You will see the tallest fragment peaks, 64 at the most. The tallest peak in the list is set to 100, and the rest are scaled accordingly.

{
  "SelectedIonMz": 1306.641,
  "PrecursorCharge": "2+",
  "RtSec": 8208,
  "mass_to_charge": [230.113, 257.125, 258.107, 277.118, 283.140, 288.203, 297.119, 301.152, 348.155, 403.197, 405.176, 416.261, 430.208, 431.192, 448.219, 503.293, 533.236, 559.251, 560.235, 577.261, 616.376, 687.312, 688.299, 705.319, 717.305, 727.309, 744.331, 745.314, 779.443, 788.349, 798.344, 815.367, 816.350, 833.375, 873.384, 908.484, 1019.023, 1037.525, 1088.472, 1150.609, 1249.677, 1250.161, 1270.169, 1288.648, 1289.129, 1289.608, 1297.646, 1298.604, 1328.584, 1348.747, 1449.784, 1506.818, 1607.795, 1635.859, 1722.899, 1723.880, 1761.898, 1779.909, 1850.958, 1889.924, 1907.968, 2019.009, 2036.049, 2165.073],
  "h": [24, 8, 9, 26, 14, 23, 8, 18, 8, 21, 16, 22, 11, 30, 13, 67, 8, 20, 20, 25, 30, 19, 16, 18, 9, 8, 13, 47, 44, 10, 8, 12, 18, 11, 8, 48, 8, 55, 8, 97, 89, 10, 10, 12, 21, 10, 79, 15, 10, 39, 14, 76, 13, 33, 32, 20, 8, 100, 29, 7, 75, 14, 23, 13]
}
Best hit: QTAFEQGAGSEGTVVLEEYLSQLR
Match probability: 99%
Also possible: none close
Elemental formula: C113H178N30O41
Theoretical neutral mass: 2611.2766 Da
Matched intensity: 85%
Backbone bonds with an ion: 21 of 23
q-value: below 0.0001
Organism: Nematostella vectensis
Residues whose order the peaks leave open: Q1-T2, L23-R24
Peak labels: 230.113 b2; 257.125 internal QGA; 258.107 internal EQ; 277.118 internal FE; 283.140 b3-H2O; 288.203 y2; 301.152 b3; 348.155 internal AFE; 405.176 internal FEQ; 416.261 y3; 430.208 b4-H2O; 431.192 b4-NH3; 448.219 b4; 503.293 y4; 559.251 b5-H2O; 560.235 b5-NH3; 577.261 b5; 616.376 y5; 687.312 b6-H2O; 688.299 b6-NH3; 705.319 b6; 744.331 b7-H2O; 745.314 b7-NH3; 779.443 y6; 815.367 b8-H2O; 816.350 b8-NH3; 833.375 b8; 908.484 y7; 1037.525 y8; 1088.472 b11-H2O; 1150.609 y9; 1249.677 y10; 1297.646 parent-H2O 2+; 1348.747 y11; 1449.784 y12; 1506.818 y13; 1635.859 y14; 1722.899 y15; 1761.898 y16-H2O; 1779.909 y16; 1850.958 y17; 1907.968 y18; 2019.009 y19-NH3; 2165.073 y20

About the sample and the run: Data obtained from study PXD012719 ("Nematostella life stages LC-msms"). Material from Nematostella vectensis was analysed. Protein cleavage by trypsin. The instrument in this experiment was Q Exactive; ions were fragmented by HCD.